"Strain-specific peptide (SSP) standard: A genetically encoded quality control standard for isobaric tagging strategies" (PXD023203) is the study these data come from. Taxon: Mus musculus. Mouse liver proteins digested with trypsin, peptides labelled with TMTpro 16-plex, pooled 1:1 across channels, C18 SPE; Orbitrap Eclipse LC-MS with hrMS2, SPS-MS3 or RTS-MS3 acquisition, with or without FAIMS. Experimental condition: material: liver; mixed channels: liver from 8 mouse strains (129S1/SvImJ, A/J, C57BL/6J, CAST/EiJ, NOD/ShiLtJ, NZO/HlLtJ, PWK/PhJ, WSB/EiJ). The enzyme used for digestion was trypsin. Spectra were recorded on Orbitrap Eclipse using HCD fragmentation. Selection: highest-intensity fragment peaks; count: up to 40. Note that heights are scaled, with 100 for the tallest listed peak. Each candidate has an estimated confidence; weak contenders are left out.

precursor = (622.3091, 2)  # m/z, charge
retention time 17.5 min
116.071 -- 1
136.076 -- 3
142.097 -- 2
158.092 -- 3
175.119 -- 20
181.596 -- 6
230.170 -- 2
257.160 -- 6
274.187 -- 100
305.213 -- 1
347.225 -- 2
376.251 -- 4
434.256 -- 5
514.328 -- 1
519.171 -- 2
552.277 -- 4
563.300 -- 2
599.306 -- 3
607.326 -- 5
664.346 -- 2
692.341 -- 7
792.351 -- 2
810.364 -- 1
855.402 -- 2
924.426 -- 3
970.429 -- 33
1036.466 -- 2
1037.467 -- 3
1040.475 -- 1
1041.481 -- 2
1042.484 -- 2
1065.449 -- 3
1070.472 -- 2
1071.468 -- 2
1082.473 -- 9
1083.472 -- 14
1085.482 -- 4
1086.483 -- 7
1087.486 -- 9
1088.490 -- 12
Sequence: (+304.21)-ET(+27.99)EYDVR 90%
Modified residues: a TMTpro tag on the N-terminus and formylation on T2
Calculated mass: 1242.6053 Da
Precursor error: -1.3 ppm
Explained intensity: 65%
Bond coverage: 6 of 6
Protein match: Arginase-1 (Arg1, Q61176)
Observed mass: 1242.604 Da
Marked peaks: y2 at 274.187 | b5 at 970.429 | y1 at 175.119 | b3 at 692.341 | y2-NH3 at 257.160 | b1 at 434.256 | y4 at 552.277 | immonium Y at 136.076 | y1-NH3 at 158.092 | b4 at 855.402 | a3 at 664.346 | b2 at 563.300 | y6-H2O at 792.351 | whole tag at 305.213 | y6 at 810.364